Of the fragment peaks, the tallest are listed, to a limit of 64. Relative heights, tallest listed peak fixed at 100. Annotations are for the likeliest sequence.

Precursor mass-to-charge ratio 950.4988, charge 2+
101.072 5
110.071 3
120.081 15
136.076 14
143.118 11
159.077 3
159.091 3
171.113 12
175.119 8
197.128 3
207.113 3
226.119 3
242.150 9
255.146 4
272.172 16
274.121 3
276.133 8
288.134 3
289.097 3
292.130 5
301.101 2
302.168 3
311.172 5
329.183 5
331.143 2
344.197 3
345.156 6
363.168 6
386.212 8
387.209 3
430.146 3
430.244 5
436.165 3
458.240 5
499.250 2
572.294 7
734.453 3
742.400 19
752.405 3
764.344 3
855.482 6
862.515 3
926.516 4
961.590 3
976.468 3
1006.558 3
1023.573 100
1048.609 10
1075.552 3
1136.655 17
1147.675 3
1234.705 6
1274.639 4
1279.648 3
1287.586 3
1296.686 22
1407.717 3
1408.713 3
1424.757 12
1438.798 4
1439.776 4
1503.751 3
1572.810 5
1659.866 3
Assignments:
mz,ion
175.119,y1
272.172,y2
386.212,y3
572.294,y4
742.400,y6
855.482,y7
926.516,y8
1023.573,y9
1136.655,y10
1296.686,y11
1424.757,y12
171.113,b2
242.150,b3
329.183,b4
764.344,b7
255.146,y2-17
1006.558,y9-17
1279.648,y11-17
1407.717,y12-17
311.172,b4-18
458.240,b5-18
143.118,a2
159.077,AS internal
274.121,C[Carbamidomethyl]L internal
276.133,FQ internal
289.097,QC[Carbamidomethyl] internal
345.156,SFQ-18 internal
363.168,SFQ internal
436.165,FQC[Carbamidomethyl] internal
101.072,immonium Q
120.081,immonium F
159.091,immonium W
1408.713,y12-17 isotope
Candidate: GIASFQC[Carbamidomethyl]LPALGLWNPR [confident]
Modified residues: carbamidomethylation on C7
Chemical formula: C87H134N24O22S
Calculated monoisotopic mass: 1898.9825 Da
Precursor error: +0.3 ppm
Explained intensity: 73%
Backbone bonds with an ion: 14 of 16
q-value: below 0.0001
Neutral mass: 1898.983 Da

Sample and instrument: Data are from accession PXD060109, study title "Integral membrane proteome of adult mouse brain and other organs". This sample is of Mus musculus origin. Protein digestion was performed with trypsin.